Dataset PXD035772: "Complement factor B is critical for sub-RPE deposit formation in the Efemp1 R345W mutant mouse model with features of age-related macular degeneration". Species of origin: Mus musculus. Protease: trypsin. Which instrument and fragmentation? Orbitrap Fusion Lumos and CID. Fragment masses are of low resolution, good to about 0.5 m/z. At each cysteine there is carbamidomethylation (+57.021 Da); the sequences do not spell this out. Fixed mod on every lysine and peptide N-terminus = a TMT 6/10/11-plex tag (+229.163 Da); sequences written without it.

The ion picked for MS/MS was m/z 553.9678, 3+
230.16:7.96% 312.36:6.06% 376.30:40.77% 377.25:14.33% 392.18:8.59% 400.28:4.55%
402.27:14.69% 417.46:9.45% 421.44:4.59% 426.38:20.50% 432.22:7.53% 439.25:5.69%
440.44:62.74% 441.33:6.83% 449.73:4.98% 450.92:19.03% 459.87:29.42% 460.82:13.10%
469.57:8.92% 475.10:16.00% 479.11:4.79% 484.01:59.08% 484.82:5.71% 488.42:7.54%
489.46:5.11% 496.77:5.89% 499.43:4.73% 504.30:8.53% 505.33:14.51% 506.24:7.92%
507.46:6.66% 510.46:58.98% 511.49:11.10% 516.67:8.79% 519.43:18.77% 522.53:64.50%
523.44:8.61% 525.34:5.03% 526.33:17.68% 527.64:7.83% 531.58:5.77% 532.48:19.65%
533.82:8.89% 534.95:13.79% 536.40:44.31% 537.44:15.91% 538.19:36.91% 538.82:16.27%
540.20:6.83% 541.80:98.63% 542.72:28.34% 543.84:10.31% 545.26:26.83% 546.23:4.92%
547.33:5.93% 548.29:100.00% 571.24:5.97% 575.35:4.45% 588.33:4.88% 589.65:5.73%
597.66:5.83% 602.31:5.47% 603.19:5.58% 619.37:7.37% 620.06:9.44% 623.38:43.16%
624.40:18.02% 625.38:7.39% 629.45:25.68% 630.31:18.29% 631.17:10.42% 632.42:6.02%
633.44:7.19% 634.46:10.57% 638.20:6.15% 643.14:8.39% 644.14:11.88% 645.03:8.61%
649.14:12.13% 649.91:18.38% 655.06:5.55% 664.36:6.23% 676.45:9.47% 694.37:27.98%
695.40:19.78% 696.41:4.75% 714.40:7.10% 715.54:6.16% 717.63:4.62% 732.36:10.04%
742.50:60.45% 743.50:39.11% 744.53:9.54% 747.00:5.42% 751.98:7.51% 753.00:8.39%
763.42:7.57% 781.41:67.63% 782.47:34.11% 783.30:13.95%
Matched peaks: y1 = 376.30; y1 iso1 = 377.25; b2 = 402.27; b6++ = 440.44; y6++ = 459.87; b7++ = 484.01; b8-H2O++ = 510.46; b8++ = 519.43; y2 = 536.40; y2 iso1 = 537.44; parent-H2O+++ = 548.29; y3 = 623.38; y3 iso1 = 624.40; b4 = 629.45; b10++ = 643.14; y4 = 694.37; b5 = 742.50; y5 = 781.41; y5 iso1 = 782.47
First choice: GDLNIHSASCK
Conf.: 99%
Other candidates: -
Formula: C64[13C]8H120N18[15N]2O22S; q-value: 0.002; From protein: Chitinase-like protein 3 (Chil3, O35744); Protein's organism: Mus musculus; Precursor neutral mass: 1658.882 Da; Order not shown by the fragments: G1-D2, L3-N4